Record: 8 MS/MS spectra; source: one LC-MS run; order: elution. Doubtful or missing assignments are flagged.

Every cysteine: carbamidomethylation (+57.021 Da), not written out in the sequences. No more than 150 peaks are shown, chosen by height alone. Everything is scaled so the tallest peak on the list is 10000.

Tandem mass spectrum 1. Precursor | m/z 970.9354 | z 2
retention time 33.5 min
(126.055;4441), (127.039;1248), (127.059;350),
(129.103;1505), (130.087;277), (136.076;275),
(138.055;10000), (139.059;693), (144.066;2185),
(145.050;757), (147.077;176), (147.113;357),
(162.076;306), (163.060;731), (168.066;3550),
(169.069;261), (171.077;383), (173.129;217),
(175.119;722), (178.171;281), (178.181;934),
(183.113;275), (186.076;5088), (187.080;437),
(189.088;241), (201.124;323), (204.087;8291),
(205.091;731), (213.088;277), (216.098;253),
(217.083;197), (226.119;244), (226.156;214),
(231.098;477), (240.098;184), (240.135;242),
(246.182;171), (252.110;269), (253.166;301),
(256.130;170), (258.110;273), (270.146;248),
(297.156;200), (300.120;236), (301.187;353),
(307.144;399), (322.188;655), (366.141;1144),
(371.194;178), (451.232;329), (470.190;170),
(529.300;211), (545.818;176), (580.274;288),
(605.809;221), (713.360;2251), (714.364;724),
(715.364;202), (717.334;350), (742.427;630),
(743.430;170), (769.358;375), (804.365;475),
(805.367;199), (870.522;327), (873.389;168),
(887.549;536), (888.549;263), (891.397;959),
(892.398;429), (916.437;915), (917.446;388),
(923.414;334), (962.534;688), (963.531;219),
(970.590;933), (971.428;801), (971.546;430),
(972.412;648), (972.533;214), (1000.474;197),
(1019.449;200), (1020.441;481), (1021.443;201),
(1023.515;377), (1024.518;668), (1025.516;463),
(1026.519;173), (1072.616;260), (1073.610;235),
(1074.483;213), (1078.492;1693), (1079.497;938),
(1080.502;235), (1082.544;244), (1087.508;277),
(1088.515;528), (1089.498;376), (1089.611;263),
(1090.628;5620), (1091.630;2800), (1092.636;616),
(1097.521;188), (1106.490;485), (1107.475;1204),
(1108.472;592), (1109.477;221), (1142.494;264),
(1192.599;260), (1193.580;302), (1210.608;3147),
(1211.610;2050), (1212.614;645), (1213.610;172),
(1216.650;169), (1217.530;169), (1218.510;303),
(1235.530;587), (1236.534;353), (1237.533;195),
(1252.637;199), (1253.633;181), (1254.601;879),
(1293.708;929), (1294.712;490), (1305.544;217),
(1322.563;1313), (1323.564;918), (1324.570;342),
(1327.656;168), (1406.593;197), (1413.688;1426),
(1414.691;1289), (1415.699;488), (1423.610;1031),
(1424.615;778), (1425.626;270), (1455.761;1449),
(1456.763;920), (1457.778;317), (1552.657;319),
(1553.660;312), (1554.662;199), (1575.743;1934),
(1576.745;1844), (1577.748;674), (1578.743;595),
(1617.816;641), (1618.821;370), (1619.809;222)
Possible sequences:
  LSSTETSQSQ[+0.9840]SSHEEFR, 85%
Elemental formula: C78H121N23O35
Monoisotopic mass: 1939.8395 Da
Order taken from the database: L1-S2, S3-T4
Annotation: 175.119 y1 +R, 322.188 y2 +F, 451.232 y3 +E, 580.274 y4 +E, 717.334 y5 +H, 804.365 y6 +S, 891.397 y7 +S, 1020.441 y8 +Q[+0.9840], 1107.475 y9 +S, 1235.530 y10 +Q, 1322.563 y11 +S, 1423.610 y12 +T, 1552.657 y13 +E, 201.124 b2 +LS, 873.389 y7-H2O, 1217.530 y10-H2O, 1218.510 y10-NH3, 1305.544 y11-NH3, 1406.593 y12-NH3, 183.113 b2-H2O, 270.146 b3-H2O, 371.194 b4-H2O, 173.129 a2, 805.367 y6 M+1, 892.398 y7 M+1, 1021.443 y8 M+1, 1108.472 y9 M+1, 1109.477 y9 M+2, 1236.534 y10 M+1, 1237.533 y10 M+2, 1323.564 y11 M+1, 1324.570 y11 M+2, 1424.615 y12 M+1, 1425.626 y12 M+2, 1553.660 y13 M+1, 1554.662 y13 M+2

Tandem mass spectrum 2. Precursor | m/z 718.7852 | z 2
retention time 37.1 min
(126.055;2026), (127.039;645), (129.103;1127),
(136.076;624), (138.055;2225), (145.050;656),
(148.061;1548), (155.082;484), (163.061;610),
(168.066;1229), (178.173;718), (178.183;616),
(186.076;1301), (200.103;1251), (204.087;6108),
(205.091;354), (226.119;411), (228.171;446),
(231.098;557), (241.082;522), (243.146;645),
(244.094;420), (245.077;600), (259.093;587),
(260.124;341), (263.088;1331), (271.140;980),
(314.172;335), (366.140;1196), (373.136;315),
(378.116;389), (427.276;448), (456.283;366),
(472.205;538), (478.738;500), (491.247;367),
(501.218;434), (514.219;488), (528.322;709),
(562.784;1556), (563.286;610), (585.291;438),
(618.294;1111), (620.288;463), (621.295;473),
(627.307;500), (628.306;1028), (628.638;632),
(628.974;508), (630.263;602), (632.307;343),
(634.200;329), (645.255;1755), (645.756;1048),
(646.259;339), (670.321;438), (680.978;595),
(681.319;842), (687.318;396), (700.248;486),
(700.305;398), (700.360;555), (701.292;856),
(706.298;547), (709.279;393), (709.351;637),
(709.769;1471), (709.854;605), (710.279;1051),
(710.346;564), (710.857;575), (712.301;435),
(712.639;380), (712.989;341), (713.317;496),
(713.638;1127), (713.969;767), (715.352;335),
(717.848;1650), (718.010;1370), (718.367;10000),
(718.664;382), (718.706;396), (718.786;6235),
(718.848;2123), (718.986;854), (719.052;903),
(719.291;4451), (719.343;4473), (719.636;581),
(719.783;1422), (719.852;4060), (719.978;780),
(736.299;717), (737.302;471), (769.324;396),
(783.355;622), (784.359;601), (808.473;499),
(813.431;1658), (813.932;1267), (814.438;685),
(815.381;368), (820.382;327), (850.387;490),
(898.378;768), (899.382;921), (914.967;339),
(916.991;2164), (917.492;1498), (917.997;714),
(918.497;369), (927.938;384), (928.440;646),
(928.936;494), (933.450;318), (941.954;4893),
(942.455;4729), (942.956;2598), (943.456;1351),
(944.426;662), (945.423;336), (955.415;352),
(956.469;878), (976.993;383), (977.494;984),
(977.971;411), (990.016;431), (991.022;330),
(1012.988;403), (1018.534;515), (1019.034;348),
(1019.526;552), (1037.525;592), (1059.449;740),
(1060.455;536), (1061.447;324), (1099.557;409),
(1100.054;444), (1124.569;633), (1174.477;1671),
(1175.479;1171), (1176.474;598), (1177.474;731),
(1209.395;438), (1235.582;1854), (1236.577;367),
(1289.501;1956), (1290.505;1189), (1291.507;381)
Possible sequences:
  VKLDEDDEDDDE, 99%
Elemental formula: C56H85N13O31
Monoisotopic mass: 1435.5474 Da
Order taken from the database: V1-K2, L3-D4, E5-D7
Annotation: 148.061 y1 +E, 263.088 y2 +D, 378.116 y3 +D, 1209.395 y10, 228.171 b2 +VK, 456.283 b4 +LD, 815.381 b7 +EDD, 944.426 b8 +E, 1059.449 b9 +D, 1174.477 b10 +D, 1289.501 b11 +D, 645.255 b11 2+, 245.077 y2-H2O, 718.786 precursor 2+, 645.756 b11 2+ M+1, 646.259 b11 2+ M+2, 945.423 b8 M+1, 1060.455 b9 M+1, 1175.479 b10 M+1, 1176.474 b10 M+2, 1177.474 b10 M+3, 1290.505 b11 M+1, 1291.507 b11 M+2

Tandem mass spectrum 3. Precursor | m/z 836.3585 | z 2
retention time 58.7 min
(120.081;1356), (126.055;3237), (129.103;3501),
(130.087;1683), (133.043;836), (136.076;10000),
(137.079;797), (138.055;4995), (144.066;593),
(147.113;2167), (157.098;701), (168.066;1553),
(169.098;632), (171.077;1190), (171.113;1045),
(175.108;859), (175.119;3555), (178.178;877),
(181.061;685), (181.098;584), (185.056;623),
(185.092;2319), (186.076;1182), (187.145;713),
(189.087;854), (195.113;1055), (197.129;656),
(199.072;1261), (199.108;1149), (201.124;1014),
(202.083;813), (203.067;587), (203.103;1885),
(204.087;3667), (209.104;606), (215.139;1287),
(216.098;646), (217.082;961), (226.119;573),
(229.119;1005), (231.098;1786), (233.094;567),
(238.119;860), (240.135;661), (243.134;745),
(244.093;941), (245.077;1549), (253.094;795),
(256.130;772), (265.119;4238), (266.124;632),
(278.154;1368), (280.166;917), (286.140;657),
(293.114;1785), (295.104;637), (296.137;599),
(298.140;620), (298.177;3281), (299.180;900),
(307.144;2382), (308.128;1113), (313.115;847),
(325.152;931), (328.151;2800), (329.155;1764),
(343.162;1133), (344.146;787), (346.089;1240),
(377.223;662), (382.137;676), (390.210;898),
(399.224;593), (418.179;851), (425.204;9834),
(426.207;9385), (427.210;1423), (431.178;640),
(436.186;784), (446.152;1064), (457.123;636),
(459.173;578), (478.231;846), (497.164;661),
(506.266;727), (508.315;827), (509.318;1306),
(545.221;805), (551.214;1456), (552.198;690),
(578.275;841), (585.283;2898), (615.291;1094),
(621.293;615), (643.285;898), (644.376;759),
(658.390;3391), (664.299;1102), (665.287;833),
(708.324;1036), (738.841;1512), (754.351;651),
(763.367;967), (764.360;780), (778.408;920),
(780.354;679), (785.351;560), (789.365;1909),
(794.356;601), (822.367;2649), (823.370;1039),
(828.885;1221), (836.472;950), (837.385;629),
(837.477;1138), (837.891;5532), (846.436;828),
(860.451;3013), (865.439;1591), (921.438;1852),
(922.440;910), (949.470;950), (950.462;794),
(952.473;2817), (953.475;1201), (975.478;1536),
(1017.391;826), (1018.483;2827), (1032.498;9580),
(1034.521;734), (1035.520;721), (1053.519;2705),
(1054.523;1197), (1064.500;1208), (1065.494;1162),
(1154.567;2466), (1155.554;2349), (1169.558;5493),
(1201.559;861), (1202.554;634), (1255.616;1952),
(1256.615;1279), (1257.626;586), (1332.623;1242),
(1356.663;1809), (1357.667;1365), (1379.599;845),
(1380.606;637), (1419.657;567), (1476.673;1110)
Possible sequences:
  T[+79.9663]GTYHGDSDLQLER, 85%
  TGT[+79.9663]YHGDSDLQLER, 15%
Elemental formula: C66H103N20O29P
Monoisotopic mass: 1670.6937 Da
Order taken from the database: T1-T3, S8-D9, L10-E13
Annotation for the first candidate: 175.119 y1 +R, 658.390 y5, 860.451 y7 +SD, 975.478 y8 +D, 1032.498 y9 +G, 1169.558 y10 +H, 585.283 y10 2+, 1332.623 y11 +Y, 431.178 internal-DSDL, 136.076 immonium Y, 137.079 immonium Y M+1

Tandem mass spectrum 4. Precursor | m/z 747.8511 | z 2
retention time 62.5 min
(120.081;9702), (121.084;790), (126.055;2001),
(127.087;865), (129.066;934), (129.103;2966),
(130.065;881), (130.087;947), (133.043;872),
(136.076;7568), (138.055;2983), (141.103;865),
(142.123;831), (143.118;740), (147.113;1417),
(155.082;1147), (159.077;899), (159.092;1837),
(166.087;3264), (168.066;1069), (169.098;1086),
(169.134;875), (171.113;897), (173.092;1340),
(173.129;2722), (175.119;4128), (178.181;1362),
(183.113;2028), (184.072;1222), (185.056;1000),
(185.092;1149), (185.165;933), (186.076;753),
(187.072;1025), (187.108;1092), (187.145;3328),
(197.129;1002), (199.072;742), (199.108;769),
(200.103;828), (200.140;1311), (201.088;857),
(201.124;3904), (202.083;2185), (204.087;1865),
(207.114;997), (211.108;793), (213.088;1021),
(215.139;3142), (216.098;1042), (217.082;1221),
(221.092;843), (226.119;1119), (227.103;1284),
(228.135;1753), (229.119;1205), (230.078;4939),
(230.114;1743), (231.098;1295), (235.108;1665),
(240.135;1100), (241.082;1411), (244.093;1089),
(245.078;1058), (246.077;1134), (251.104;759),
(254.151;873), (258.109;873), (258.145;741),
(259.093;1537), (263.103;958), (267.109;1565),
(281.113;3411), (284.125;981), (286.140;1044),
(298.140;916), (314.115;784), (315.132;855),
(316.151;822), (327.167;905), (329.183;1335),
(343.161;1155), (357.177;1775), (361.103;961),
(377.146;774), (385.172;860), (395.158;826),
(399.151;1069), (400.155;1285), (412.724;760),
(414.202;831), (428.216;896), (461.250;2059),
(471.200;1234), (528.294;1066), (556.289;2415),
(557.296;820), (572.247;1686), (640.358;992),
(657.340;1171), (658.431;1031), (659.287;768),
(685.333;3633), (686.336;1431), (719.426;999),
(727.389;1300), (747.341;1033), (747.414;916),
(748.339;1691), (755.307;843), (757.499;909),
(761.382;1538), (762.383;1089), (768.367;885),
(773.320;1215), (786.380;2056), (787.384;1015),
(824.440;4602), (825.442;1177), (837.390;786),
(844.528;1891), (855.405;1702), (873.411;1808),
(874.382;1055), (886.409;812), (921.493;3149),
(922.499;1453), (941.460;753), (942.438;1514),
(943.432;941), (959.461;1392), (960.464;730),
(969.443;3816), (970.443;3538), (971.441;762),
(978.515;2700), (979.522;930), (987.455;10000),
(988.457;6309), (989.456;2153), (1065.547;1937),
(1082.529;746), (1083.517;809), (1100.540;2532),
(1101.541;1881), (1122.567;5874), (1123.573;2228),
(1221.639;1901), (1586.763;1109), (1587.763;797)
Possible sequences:
  LTGFHETSNINDF, 99%
Elemental formula: C66H95N17O23
Monoisotopic mass: 1493.6787 Da
Order taken from the database: L1-T2, G3-H5
Annotation: 166.087 y1 +F, 281.113 y2 +D, 395.158 y3 +N, 215.139 b2 +LT, 556.289 b5 +GFH, 685.333 b6 +E, 786.380 b7 +T, 873.411 b8 +S, 987.455 b9 +N, 1100.540 b10 +I, 263.103 y2-H2O, 377.146 y3-H2O, 197.129 b2-H2O, 254.151 b3-H2O, 768.367 b7-H2O, 855.405 b8-H2O, 969.443 b9-H2O, 1082.529 b10-H2O, 1083.517 b10-NH3, 187.145 a2, 528.294 a5, 657.340 a6, 959.461 a9, 343.161 internal-IND, 471.200 internal-GFHE, 120.081 immonium F, 121.084 immonium F M+1, 557.296 b5 M+1, 686.336 b6 M+1, 787.384 b7 M+1, 960.464 a9 M+1, 970.443 b9-H2O M+1, 971.441 b9-H2O M+2, 988.457 b9 M+1, 989.456 b9 M+2, 1101.541 b10 M+1

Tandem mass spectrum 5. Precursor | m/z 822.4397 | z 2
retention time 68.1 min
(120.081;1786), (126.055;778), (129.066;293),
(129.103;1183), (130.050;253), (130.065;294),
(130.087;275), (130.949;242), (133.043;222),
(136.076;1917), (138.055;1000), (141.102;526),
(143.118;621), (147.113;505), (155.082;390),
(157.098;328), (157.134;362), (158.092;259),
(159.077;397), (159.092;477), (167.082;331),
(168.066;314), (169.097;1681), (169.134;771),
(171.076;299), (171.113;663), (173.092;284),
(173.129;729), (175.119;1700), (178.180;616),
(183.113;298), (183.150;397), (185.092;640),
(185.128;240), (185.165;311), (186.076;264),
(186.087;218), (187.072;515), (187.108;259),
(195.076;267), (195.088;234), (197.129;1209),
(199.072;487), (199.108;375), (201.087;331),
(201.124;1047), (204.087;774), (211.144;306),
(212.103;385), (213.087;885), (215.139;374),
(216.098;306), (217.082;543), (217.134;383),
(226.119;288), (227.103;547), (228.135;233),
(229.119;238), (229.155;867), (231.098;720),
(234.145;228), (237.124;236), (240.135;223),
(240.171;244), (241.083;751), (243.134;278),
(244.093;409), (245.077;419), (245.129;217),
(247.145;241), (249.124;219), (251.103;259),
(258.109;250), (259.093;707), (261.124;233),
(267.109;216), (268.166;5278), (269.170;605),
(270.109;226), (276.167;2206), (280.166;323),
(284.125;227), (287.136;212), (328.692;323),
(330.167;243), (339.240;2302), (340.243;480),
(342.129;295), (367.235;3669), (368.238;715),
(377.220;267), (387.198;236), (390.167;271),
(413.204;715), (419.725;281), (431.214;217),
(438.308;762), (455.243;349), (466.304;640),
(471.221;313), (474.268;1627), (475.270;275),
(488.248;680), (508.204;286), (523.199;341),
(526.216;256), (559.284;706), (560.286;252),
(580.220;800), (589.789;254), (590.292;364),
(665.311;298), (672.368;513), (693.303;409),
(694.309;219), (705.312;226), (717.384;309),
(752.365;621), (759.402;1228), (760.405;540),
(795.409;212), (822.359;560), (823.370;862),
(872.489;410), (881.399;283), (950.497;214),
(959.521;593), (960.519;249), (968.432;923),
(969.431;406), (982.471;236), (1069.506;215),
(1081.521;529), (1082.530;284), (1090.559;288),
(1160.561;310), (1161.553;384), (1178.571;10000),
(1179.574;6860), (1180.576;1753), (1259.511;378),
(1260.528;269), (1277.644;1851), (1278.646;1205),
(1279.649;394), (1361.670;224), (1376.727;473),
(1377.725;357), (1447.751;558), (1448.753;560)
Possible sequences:
  VPAVVPLSEYDAVER, 99%
Elemental formula: C74H118N18O24
Monoisotopic mass: 1642.8566 Da
Order taken from the database: V1-P2, Y10-D11, A12-E14
Annotation: 175.119 y1 +R, 474.268 y4 +AVE, 752.365 y6 +YD, 881.399 y7 +E, 968.432 y8 +S, 1081.521 y9 +L, 1178.571 y10 +P, 589.789 y10 2+, 1277.644 y11 +V, 1447.751 y13 +AV, 197.129 b2 +VP, 268.166 b3 +A, 367.235 b4 +V, 466.304 b5 +V, 158.092 y1-NH3, 287.136 y2-NH3, 1160.561 y10-H2O, 1161.553 y10-NH3, 169.134 a2, 240.171 a3, 339.240 a4, 438.308 a5, 141.102 internal-PA-CO, 143.118 internal-AV-CO, 159.077 internal-DA-CO, 169.097 internal-PA, 171.113 internal-AV, 173.129 internal-LS-CO, 183.113 internal-LS-H2O, 183.150 internal-PL-CO, 187.072 internal-DA, 199.072 internal-SE-H2O, 201.124 internal-LS, 211.144 internal-PL, 217.082 internal-SE, 229.119 internal-VE, 330.167 internal-LSE, 705.312 internal-PLSEYD, 136.076 immonium Y, 269.170 b3 M+1, 340.243 a4 M+1, 368.238 b4 M+1, 475.270 y4 M+1, 590.292 y10 2+ M+1, 969.431 y8 M+1, 1082.530 y9 M+1, 1179.574 y10 M+1, 1180.576 y10 M+2, 1278.646 y11 M+1, 1279.649 y11 M+2, 1448.753 y13 M+1

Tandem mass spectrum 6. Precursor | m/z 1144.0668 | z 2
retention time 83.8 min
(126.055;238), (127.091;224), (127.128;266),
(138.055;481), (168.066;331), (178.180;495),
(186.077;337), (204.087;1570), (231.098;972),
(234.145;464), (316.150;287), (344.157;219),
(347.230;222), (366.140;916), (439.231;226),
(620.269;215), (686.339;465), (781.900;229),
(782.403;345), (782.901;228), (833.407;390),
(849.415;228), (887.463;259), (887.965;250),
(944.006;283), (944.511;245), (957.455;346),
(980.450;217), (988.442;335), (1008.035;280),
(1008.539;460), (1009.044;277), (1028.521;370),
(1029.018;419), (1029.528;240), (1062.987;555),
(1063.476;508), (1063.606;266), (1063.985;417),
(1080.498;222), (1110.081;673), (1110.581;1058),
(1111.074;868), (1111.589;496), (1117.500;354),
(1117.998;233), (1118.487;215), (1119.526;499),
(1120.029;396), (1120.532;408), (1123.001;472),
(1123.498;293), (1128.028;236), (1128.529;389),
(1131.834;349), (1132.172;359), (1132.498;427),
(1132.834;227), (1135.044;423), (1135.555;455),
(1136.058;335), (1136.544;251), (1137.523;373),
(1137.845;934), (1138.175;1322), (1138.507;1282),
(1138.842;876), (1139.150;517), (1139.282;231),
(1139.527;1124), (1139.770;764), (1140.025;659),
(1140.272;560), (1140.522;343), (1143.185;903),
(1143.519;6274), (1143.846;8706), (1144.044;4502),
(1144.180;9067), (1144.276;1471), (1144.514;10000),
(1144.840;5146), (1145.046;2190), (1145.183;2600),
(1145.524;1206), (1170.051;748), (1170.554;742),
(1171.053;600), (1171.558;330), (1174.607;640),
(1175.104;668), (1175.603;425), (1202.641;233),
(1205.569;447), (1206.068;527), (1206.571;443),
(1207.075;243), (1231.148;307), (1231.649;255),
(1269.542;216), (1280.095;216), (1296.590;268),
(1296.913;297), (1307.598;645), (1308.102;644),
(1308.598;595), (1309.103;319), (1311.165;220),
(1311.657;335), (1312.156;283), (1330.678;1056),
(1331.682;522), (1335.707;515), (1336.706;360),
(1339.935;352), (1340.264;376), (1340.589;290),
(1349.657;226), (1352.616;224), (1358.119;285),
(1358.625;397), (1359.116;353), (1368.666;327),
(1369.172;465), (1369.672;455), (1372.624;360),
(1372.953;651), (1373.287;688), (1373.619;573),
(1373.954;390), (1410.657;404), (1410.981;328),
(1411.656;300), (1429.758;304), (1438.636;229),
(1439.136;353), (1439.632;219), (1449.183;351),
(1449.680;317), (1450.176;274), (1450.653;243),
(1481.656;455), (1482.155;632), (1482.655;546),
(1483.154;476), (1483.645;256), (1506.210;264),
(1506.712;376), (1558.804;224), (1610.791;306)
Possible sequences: no confident match

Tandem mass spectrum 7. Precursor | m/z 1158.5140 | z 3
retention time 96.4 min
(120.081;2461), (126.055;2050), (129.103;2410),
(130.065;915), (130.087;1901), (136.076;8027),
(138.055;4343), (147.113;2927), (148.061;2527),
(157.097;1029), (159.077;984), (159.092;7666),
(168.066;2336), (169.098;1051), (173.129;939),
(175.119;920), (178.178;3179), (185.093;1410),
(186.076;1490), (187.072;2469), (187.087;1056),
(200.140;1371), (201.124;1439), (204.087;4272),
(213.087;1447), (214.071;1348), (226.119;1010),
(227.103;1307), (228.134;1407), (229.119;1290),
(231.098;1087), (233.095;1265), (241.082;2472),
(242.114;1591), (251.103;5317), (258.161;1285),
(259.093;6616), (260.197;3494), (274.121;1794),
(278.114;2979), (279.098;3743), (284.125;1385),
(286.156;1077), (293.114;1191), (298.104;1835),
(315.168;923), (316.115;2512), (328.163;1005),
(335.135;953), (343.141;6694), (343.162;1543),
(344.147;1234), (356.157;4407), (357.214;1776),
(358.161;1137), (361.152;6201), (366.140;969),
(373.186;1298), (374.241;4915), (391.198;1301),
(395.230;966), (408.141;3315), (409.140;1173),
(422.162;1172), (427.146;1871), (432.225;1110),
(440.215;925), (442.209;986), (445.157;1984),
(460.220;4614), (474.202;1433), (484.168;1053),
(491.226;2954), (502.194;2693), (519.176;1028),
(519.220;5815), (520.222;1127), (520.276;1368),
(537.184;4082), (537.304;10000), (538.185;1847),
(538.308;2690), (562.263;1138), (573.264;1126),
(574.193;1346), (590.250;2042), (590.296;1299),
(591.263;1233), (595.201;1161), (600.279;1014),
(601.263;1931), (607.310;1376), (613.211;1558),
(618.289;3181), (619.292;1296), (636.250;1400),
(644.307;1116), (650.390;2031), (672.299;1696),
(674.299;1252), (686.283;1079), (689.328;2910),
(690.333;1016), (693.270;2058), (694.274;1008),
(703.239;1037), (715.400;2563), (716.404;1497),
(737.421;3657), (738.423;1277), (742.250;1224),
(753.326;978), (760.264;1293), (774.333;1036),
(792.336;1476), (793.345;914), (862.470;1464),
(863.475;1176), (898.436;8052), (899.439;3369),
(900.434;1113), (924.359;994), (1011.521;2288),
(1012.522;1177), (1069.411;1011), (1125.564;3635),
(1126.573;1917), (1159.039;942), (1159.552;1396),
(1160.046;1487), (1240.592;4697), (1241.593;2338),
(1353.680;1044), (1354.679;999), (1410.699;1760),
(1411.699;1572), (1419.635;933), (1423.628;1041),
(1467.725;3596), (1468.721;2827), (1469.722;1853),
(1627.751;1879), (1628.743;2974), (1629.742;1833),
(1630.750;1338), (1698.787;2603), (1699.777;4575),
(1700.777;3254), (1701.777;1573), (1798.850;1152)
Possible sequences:
  SSWVMTCAYAPSGN[+0.9840]YVACGGLDN[+0.9840]ICSIYNLK, 70%
  SSWVMTCAYAPSGNYVACGGLDN[+0.9840]ICSIYNLK with an M+1 precursor, 5%
Annotation for the first candidate: 147.113 y1 +K, 260.197 y2 +L, 374.241 y3 +N, 537.304 y4 +Y, 650.390 y5 +I, 737.421 y6 +S, 1125.564 y9 +N[+0.9840]IC, 1240.592 y10 +D, 1353.680 y11 +L, 1410.699 y12 +G, 1467.725 y13 +G, 1627.751 y14 +C, 1698.787 y15 +A, 361.152 b3 +SSW, 460.220 b4 +V, 591.263 b5 +M, 129.103 y1-H2O, 130.087 y1-NH3, 357.214 y3-NH3, 520.276 y4-NH3, 343.141 b3-H2O, 442.209 b4-H2O, 674.299 b6-H2O, 432.225 a4, 228.134 internal-GGL, 242.114 internal-PSG, 343.162 internal-GGLD, 344.147 internal-LDN[+0.9840], 373.186 internal-SWV, 391.198 internal-IYN, 136.076 immonium Y, 159.092 immonium W, 538.308 y4 M+1, 738.423 y6 M+1, 1126.573 y9 M+1, 1241.593 y10 M+1, 1354.679 y11 M+1, 1411.699 y12 M+1, 1468.721 y13 M+1, 1469.722 y13 M+2, 1628.743 y14 M+1, 1629.742 y14 M+2, 1630.750 y14 M+3, 1699.777 y15 M+1, 1700.777 y15 M+2, 1701.777 y15 M+3

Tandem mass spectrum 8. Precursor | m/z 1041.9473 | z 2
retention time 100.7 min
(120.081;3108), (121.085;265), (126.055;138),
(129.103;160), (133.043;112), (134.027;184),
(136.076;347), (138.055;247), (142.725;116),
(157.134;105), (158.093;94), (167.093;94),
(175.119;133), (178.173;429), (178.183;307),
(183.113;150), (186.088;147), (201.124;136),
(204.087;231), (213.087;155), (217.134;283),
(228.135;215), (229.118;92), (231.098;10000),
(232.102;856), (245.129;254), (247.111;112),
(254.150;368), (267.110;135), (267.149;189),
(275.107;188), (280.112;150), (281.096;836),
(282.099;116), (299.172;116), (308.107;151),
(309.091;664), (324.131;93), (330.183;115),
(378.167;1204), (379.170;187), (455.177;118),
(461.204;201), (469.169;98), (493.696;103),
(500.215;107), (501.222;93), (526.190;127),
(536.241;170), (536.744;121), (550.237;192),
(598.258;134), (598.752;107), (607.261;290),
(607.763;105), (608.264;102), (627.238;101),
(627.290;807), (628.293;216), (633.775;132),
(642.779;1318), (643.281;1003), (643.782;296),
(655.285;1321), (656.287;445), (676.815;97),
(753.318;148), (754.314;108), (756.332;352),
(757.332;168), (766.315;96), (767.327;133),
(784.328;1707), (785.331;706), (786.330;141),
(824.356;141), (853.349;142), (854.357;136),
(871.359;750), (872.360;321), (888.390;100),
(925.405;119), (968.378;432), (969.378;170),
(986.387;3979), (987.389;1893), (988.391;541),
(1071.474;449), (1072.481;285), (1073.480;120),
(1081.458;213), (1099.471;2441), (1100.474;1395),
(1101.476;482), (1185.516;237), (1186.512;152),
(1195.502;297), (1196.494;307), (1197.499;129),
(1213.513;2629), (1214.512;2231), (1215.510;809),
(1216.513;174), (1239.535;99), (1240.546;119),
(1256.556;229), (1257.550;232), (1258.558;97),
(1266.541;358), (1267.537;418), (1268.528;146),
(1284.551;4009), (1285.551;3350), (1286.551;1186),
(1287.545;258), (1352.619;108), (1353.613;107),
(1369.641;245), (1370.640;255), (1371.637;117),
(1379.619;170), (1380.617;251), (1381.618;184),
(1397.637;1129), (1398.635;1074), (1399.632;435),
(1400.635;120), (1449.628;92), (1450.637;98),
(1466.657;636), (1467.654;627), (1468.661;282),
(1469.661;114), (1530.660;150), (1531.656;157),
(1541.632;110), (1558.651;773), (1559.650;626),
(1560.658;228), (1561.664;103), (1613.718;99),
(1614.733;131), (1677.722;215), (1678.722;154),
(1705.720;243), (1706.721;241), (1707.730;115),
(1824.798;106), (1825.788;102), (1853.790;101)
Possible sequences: no peptide assigned

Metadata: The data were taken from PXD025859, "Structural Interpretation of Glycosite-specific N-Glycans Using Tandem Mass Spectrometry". Protease for the digest: trypsin. Instrument: Orbitrap Fusion Lumos; fragmentation: HCD.